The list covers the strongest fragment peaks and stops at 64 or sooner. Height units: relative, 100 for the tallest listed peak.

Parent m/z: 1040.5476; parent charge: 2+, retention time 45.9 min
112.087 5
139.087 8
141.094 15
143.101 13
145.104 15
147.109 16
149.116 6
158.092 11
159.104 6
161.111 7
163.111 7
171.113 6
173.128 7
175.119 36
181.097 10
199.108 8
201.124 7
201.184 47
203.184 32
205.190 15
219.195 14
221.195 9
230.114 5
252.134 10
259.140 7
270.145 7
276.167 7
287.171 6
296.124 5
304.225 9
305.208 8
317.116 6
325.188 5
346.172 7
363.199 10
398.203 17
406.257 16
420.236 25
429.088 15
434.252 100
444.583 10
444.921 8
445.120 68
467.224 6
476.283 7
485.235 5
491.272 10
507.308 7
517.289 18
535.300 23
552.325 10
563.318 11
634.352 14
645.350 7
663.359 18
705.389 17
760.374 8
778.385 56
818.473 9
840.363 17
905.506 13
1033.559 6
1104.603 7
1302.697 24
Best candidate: [iTRAQ8plex]-ETQDPTAQSLAASLSTR
Confidence: 0.99
Could also be: none
Elemental formula: C79[13C]7H146N25[15N]O33
Precursor error: +2.7 ppm
Explained intensity: 56%
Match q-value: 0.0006
Measured neutral mass: 2079.081 Da
Interpreted peaks: 175.119 is y1 | 276.167 is y2 | 363.199 is y3 | 476.283 is y4 | 563.318 is y5 | 634.352 is y6 | 705.389 is y7 | 818.473 is y8 | 905.506 is y9 | 1033.559 is y10 | 517.289 is y10^2 | 1104.603 is y11 | 1302.697 is y13 | 434.252 is b1 | 535.300 is b2 | 663.359 is b3 | 778.385 is b4 | 158.092 is y1-NH3 | 259.140 is y2-NH3 | 346.172 is y3-NH3 | 645.350 is b3-H2O | 760.374 is b4-H2O | 406.257 is a1 | 507.308 is a2 | 171.113 is int PT-CO | 173.128 is int SL-CO | 181.097 is int PT-H2O | 199.108 is int PT | 201.124 is int SL | 230.114 is int TQ | 252.134 is int PTA-H2O | 270.145 is int PTA | 398.203 is int PTAQ | 485.235 is int PTAQS | 112.087 is imm. R-NH3 | 305.208 is cleaved tag

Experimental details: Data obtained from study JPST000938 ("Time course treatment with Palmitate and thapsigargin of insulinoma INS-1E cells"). The sample was taken from Rattus rattus. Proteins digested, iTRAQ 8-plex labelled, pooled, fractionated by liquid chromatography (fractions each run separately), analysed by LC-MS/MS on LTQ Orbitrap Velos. Conditions of this sample: material: INS-1E insulinoma cells; strain: INS-1E. The protease used was trypsin. How were the spectra acquired? On LTQ Orbitrap Velos, using HCD.